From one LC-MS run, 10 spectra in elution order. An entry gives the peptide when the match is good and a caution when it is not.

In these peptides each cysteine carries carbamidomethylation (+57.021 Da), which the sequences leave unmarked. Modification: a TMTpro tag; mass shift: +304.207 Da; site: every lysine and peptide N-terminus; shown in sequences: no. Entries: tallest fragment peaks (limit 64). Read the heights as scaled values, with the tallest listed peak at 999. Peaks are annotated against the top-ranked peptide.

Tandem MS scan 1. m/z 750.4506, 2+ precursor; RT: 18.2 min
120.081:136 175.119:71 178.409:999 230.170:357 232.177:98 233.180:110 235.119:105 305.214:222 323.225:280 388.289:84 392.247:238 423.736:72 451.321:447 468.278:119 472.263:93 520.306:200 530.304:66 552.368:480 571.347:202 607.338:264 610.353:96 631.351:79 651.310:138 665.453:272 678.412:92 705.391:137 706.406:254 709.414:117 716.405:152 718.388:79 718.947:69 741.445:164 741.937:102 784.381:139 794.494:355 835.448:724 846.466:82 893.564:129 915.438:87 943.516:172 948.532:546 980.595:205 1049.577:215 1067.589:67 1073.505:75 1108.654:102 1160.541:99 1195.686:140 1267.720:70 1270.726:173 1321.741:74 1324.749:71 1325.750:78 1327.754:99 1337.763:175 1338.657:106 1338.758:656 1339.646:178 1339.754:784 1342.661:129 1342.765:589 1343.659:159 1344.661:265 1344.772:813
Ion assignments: 451.321 -> y1, 552.368 -> y2, 665.453 -> y3, 794.494 -> y4, 893.564 -> y5, 980.595 -> y6, 1108.654 -> y7, 392.247 -> b1, 520.306 -> b2, 607.338 -> b3, 706.406 -> b4, 835.448 -> b5, 948.532 -> b6, 1049.577 -> b7, 678.412 -> a4, 741.445 -> parent-H2O++, 741.937 -> parent-NH3++, 305.214 -> tag ion
Possible identities:
1) SQSVEITK: very strong

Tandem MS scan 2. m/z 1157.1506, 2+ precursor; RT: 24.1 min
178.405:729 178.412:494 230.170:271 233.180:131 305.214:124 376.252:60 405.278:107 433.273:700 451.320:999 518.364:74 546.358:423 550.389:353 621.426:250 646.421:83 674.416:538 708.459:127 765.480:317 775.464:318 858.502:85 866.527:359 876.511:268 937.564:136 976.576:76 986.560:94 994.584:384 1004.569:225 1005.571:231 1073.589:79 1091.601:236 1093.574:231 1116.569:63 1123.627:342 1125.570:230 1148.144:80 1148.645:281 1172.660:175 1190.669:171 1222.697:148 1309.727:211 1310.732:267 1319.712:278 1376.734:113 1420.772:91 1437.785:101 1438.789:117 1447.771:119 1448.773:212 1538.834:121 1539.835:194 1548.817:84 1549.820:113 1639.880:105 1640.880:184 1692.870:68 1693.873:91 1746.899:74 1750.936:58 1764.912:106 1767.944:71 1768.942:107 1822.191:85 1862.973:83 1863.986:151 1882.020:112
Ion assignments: 451.320 -> y1, 550.389 -> y2, 621.426 -> y3, 708.459 -> y4, 765.480 -> y5, 866.527 -> y6, 937.564 -> y7, 994.584 -> y8, 1123.627 -> y9, 1222.697 -> y10, 1309.727 -> y11, 1437.785 -> y12, 1538.834 -> y13, 1639.880 -> y14, 1767.944 -> y15, 433.273 -> b1, 546.358 -> b2, 674.416 -> b3, 775.464 -> b4, 876.511 -> b5, 1004.569 -> b6, 1091.601 -> b7, 1190.669 -> b8, 1319.712 -> b9, 1376.734 -> b10, 1447.771 -> b11, 1548.817 -> b12, 1692.870 -> b14, 1862.973 -> b16, 976.576 -> y8-H2O, 1420.772 -> y12-NH3, 1863.986 -> y16-NH3, 858.502 -> b5-H2O, 986.560 -> b6-H2O, 1073.589 -> b7-H2O, 1172.660 -> b8-H2O, 405.278 -> a1, 518.364 -> a2, 646.421 -> a3, 1148.144 -> parent-H2O++, 1148.645 -> parent-NH3++, 305.214 -> tag ion, 1005.571 -> b6 13C, 1310.732 -> y11 13C, 1438.789 -> y12 13C, 1539.835 -> y13 13C, 1549.820 -> b12 13C, 1640.880 -> y14 13C, 1693.873 -> b14 13C, 1768.942 -> y15 13C
Possible identities:
1) QLQTTQSVEGATGSAVK: very strong

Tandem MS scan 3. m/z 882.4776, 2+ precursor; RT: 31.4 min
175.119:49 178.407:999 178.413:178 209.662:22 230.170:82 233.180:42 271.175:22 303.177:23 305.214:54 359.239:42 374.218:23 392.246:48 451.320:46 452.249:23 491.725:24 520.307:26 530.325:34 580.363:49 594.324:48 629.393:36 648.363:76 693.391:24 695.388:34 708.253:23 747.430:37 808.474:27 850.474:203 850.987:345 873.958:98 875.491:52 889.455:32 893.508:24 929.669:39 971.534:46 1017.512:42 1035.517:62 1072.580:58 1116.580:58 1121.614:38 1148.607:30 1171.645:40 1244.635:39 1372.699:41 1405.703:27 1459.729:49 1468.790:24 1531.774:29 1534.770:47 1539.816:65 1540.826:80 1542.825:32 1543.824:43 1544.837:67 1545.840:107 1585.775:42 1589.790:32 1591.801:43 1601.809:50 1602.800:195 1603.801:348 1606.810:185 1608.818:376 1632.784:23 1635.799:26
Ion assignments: 175.119 -> y1, 359.239 -> y3, 889.455 -> y7, 1017.512 -> y8, 1116.580 -> y9, 1244.635 -> y10, 1372.699 -> y11, 392.246 -> b1, 520.307 -> b2, 648.363 -> b3, 747.430 -> b4, 875.491 -> b5, 1035.517 -> b6, 1148.607 -> b7, 1405.703 -> b9, 271.175 -> y2-NH3, 873.958 -> parent-NH3++, 305.214 -> tag ion
Possible identities:
1) SQQVQCIQEALR: very strong

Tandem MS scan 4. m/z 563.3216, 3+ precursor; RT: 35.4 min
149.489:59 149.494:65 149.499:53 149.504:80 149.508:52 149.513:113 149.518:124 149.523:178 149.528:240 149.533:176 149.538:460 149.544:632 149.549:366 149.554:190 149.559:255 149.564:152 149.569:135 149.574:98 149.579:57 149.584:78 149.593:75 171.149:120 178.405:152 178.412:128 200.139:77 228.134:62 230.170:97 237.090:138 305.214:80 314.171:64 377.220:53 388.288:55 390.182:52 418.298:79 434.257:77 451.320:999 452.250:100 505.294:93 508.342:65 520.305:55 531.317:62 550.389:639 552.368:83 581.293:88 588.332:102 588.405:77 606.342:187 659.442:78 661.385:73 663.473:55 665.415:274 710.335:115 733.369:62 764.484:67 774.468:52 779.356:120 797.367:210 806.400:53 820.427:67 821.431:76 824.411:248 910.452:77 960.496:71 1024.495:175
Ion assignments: 451.320 -> y1, 550.389 -> y2, 663.473 -> y3, 452.250 -> b1, 581.293 -> b2, 710.335 -> b3, 797.367 -> b4, 910.452 -> b5, 1024.495 -> b6, 733.369 -> b4-CH4SO, 779.356 -> b4-H2O, 960.496 -> b6-CH4SO, 305.214 -> tag ion
Possible identities:
1) M[Oxidation]EESLNIVK as its M+1 isotope: moderate
2) M[Oxidation]EESLN[Deamidated]IVK: very weak

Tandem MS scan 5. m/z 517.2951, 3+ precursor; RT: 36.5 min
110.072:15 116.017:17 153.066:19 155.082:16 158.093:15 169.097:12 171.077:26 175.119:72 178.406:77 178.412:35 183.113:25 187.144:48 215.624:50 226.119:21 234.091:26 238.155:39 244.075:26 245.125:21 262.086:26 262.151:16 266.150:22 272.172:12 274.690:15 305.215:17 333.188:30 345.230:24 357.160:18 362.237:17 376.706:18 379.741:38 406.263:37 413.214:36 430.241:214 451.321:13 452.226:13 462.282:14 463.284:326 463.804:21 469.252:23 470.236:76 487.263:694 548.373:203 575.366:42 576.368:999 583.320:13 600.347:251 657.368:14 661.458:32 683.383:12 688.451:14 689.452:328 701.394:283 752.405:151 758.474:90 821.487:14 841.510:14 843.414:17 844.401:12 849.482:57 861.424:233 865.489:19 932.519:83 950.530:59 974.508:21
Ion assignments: 175.119 -> y1, 262.151 -> y2, 333.188 -> y3, 430.241 -> y4, 215.624 -> y4++, 487.263 -> y5, 600.347 -> y6, 701.394 -> y7, 861.424 -> y8, 974.508 -> y9, 406.263 -> b1, 463.284 -> b2, 576.368 -> b3, 689.452 -> b4, 849.482 -> b5, 950.530 -> b6, 158.093 -> y1-NH3, 245.125 -> y2-NH3, 413.214 -> y4-NH3, 469.252 -> y5-H2O, 470.236 -> y5-NH3, 583.320 -> y6-NH3, 683.383 -> y7-H2O, 843.414 -> y8-H2O, 844.401 -> y8-NH3, 932.519 -> b6-H2O, 548.373 -> a3, 661.458 -> a4, 821.487 -> a5, 155.082 -> int(GP), 169.097 -> int(PA), 226.119 -> int(GPA), 234.091 -> int(CT-CO), 244.075 -> int(CT-H2O), 262.086 -> int(CT), 305.215 -> tag ion
Possible identities:
1) TGIICTIGPASR: very strong

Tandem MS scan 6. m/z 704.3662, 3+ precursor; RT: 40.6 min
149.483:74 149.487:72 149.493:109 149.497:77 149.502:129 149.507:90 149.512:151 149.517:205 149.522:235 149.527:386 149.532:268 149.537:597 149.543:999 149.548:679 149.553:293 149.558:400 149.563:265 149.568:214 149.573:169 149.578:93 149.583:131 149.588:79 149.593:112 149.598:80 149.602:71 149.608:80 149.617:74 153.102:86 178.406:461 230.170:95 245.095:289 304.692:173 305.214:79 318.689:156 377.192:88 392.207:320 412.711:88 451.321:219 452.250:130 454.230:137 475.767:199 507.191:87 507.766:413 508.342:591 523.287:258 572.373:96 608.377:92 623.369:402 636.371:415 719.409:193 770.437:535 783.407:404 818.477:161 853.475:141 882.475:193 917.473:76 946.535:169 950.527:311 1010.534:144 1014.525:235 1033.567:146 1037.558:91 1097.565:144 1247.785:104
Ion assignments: 451.321 -> y1, 508.342 -> y2, 623.369 -> y3, 770.437 -> y4, 917.473 -> y5, 1014.525 -> y6, 507.766 -> y6++, 783.407 -> b4, 882.475 -> b5, 1010.534 -> b6, 1097.565 -> b7, 853.475 -> y5-CH4SO, 950.527 -> y6-CH4SO, 475.767 -> y6-CH4SO++, 1037.558 -> y7-CH4SO, 507.191 -> int(PM[Oxidation]FD), 305.214 -> tag ion
Possible identities:
1) M[Dioxidation]AIMVQSPM[Oxidation]FDGK: weak
2) MAIM[Dioxidation]VQSPM[Oxidation]FDGK: very weak

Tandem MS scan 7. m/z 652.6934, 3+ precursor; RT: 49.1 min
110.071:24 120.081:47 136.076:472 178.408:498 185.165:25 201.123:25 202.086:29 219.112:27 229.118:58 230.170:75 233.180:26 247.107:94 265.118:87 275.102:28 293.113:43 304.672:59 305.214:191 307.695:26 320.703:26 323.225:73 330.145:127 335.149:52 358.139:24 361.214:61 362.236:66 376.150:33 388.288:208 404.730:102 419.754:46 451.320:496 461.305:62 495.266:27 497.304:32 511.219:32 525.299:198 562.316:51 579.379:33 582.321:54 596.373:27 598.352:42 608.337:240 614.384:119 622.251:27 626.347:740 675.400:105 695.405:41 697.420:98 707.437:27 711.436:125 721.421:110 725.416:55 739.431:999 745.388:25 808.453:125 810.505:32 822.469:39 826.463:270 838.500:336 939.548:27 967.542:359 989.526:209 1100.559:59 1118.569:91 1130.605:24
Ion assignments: 451.320 -> y1, 614.384 -> y2, 307.695 -> y2++, 697.420 -> y3, 826.463 -> y4, 989.526 -> y5, 495.266 -> y5++, 1118.569 -> y6, 362.236 -> b1, 525.299 -> b2, 626.347 -> b3, 739.431 -> b4, 838.500 -> b5, 967.542 -> b6, 1130.605 -> b7, 596.373 -> y2-H2O, 808.453 -> y4-H2O, 404.730 -> y4-H2O++, 1100.559 -> y6-H2O, 608.337 -> b3-H2O, 721.421 -> b4-H2O, 497.304 -> a2, 598.352 -> a3, 711.436 -> a4, 810.505 -> a5, 939.548 -> a6, 201.123 -> int(VE-CO), 219.112 -> int(T[Dehydrated]Y-CO), 229.118 -> int(VE), 247.107 -> int(T[Dehydrated]Y), 265.118 -> int(YT), 275.102 -> int(EY-H2O), 293.113 -> int(EY), 358.139 -> int(YET[Dehydrated]-H2O), 376.150 -> int(YET[Dehydrated]), 136.076 -> Imm-Y, 305.214 -> tag ion
Possible identities:
1) GYTLVEYET[Dehydrated]YK: strong
2) GYTLVEYE[Dehydrated]TYK: very weak

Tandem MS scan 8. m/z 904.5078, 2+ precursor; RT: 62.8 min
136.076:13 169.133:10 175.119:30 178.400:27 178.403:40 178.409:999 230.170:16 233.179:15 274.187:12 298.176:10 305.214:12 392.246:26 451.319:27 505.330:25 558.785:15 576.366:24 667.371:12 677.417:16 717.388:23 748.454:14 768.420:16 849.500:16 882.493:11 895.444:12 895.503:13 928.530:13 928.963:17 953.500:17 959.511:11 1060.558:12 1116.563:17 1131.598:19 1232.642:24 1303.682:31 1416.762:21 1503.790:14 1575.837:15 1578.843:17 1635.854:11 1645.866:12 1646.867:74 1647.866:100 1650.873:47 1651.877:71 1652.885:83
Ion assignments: 175.119 -> y1, 717.388 -> y6, 959.511 -> y8, 1060.558 -> y9, 1131.598 -> y10, 1232.642 -> y11, 1303.682 -> y12, 1416.762 -> y13, 392.246 -> b1, 505.330 -> b2, 576.366 -> b3, 677.417 -> b4, 748.454 -> b5, 849.500 -> b6, 895.503 -> parent-H2O++, 305.214 -> tag ion
Possible identities:
1) SLATATLESVVQER: strong

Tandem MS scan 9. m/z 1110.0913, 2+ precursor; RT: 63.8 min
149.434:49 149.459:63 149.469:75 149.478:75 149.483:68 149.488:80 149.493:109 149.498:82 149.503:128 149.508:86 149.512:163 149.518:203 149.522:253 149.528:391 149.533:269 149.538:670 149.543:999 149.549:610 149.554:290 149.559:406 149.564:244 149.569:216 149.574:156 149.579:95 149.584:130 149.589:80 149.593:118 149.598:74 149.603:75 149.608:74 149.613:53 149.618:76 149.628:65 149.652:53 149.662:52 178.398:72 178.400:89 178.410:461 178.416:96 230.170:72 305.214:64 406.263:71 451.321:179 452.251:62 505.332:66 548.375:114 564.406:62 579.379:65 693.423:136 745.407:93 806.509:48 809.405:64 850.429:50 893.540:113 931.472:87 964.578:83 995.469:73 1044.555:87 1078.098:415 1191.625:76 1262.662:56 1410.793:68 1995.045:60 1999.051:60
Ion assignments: 451.321 -> y1, 579.379 -> y2, 693.423 -> y3, 806.509 -> y4, 893.540 -> y5, 964.578 -> y6, 1410.793 -> y10, 452.251 -> b1, 809.405 -> b4, 995.469 -> b6, 745.407 -> b4-CH4SO, 931.472 -> b6-CH4SO, 1044.555 -> b7-CH4SO, 1191.625 -> b8-CH4SO, 1262.662 -> b9-CH4SO, 1078.098 -> parent-CH4SO++, 305.214 -> tag ion
Possible identities:
1) M[Oxidation]IEDGEIFASINQK: strong

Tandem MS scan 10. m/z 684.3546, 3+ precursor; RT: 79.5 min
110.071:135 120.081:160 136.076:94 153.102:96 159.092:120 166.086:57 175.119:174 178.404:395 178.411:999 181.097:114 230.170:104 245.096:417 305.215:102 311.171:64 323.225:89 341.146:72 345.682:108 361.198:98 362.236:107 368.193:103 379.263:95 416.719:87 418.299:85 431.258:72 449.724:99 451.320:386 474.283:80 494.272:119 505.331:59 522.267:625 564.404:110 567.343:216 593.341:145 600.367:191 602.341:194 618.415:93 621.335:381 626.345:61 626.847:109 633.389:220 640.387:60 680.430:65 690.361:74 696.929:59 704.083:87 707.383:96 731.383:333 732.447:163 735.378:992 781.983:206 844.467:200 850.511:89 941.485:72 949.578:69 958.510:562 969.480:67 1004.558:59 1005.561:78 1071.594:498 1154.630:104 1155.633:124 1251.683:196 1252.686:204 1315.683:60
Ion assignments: 175.119 -> y1, 361.198 -> y2, 474.283 -> y3, 602.341 -> y4, 731.383 -> y5, 844.467 -> y6, 958.510 -> y7, 1071.594 -> y8, 1315.683 -> y10, 362.236 -> b1, 522.267 -> b2, 621.335 -> b3, 735.378 -> b4, 941.485 -> y7-NH3, 1154.630 -> y9-CH4SO, 1251.683 -> y10-CH4SO, 494.272 -> a2, 593.341 -> a3, 707.383 -> a4, 245.096 -> int(PM[Oxidation]), 311.171 -> int(VNP), 159.092 -> Imm-W, 305.215 -> tag ion, 1155.633 -> y9-CH4SO 13C, 1252.686 -> y10-CH4SO 13C
Possible identities:
1) GCVNPM[Oxidation]INIEQLWR as its M+1 isotope: very strong

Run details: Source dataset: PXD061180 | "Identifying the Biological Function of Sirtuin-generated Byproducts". The sample was obtained from Homo sapiens. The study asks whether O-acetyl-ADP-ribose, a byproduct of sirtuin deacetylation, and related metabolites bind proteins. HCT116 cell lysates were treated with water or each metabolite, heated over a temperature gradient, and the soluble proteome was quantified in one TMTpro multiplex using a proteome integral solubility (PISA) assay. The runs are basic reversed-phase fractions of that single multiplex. Sample details: strain: HCT116; material: cell lysate; extract: soluble fraction after 48-58 °C heat gradient; multiplexed treatments: water control, O-acetyl-ADP-ribose, ADP-ribose, nicotinamide, NAD, AMP (1 mM each). Digestion was done with trypsin. Instrument: Orbitrap Fusion Lumos (fragmentation by HCD).